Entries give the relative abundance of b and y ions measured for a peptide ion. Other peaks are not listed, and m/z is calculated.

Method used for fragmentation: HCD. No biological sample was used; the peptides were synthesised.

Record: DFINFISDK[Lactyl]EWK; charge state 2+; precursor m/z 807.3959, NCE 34
	147.11(270) (y1)
	263.10(999) (b2)
	333.19(168) (y2)
	462.23(118) (y3)
	490.23(71) (b4)
	637.30(86) (b5)
	662.35(174) (y4)
	777.38(111) (y5)
	864.41(443) (y6)
	977.49(249) (y7)
	1124.56(186) (y8)
	1238.61(228) (y9)

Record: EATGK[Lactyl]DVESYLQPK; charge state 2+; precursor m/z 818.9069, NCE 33
	147.11(331) (y1)
	201.09(294) (b2)
	244.17(999) (y2)
	302.13(31) (b3)
	359.16(65) (b4)
	372.22(151) (y3)
	387.19(35) (b7^2)
	485.31(116) (y4)
	648.37(94) (y5)
	674.30(65) (b6)
	697.33(147) (b12^2)
	735.40(355) (y6)
	754.39(58) (y13^2)
	864.45(414) (y7)
	963.51(246) (y8)
	1078.54(686) (y9)
	1278.66(128) (y10)
	1335.68(188) (y11)
	1436.73(123) (y12)

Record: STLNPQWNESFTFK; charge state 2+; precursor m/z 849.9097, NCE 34
	147.11(243) (y1)
	189.09(361) (b2)
	294.18(233) (y2)
	302.17(93) (b3)
	395.23(254) (y3)
	416.21(126) (b4)
	513.27(42) (b5)
	542.30(154) (y4)
	629.33(334) (y5)
	642.31(241) (y10^2)
	758.37(139) (y6)
	806.39(48) (y13^2)
	827.40(25) (b7)
	872.41(387) (y7)
	1058.49(748) (y8)
	1186.55(141) (y9)
	1283.61(999) (y10)
	1397.65(74) (y11)

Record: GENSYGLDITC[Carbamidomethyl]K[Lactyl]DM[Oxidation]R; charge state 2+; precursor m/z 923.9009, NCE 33
	175.12(999) (y1)
	187.07(697) (b2)
	301.11(409) (b3)
	322.15(607) (y2)
	388.15(427) (b4)
	437.18(272) (y3)
	637.30(270) (y4)
	1296.59(290) (y10)

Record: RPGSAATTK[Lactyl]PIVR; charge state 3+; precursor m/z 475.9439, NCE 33
	175.12(259) (y1)
	242.67(110) (y4^2)
	254.16(12) (b2)
	270.65(5) (b6^2)
	274.19(66) (y2)
	321.17(7) (b7^2)
	342.72(18) (y5^2)
	387.27(68) (y3)
	393.25(5) (y6^2)
	398.21(15) (b4)
	469.25(91) (b5)
	484.32(999) (y4)
	540.29(112) (b6)
	641.34(42) (b7)
	684.44(127) (y5)
	742.38(137) (b8)
	785.49(102) (y6)
	886.54(26) (y7)
	942.50(31) (b9)

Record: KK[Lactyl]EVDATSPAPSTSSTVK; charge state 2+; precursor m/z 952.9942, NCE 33
	147.11(129) (y1)
	246.18(134) (y2)
	329.22(448) (b2)
	347.23(161) (y3)
	434.26(77) (y4)
	458.26(171) (b3)
	521.29(153) (y5)
	557.33(220) (b4)
	672.36(201) (b5)
	743.39(161) (b6)
	806.43(821) (y8)
	844.44(97) (b7)
	877.46(98) (y9)
	931.47(335) (b8)
	974.52(999) (y10)
	1061.55(419) (y11)
	1099.56(345) (b10)
	1162.59(384) (y12)
	1233.63(444) (y13)
	1348.66(391) (y14)
	1447.73(243) (y15)
	1558.76(101) (b15)
	1576.77(251) (y16)

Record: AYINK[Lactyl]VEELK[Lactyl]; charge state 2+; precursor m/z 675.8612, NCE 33
	235.11(894) (b2)
	348.19(112) (b3)
	462.23(69) (b4)
	590.30(363) (y4)
	662.35(101) (b5)
	689.37(556) (y5)
	889.49(328) (y6)
	1003.53(999) (y7)
	1116.61(621) (y8)

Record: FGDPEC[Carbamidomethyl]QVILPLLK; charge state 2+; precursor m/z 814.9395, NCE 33
	147.11(152) (y1)
	205.10(83) (b2)
	260.20(263) (y2)
	320.12(173) (b3)
	373.28(56) (y3)
	417.18(26) (b4)
	462.32(5) (y8^2)
	470.33(999) (y4)
	542.33(21) (y9^2)
	546.22(63) (b5)
	583.42(302) (y5)
	606.85(6) (y10^2)
	655.38(243) (y11^2)
	696.50(245) (y6)
	706.25(43) (b6)
	712.89(6) (y12^2)
	795.57(218) (y7)
	834.31(61) (b7)
	923.63(124) (y8)
	933.38(106) (b8)
	1046.46(64) (b9)
	1083.66(255) (y9)
	1159.55(38) (b10)
	1212.70(103) (y10)
	1256.60(6) (b11)
	1309.75(107) (y11)
	1424.78(9) (y12)
	1481.80(14) (y13)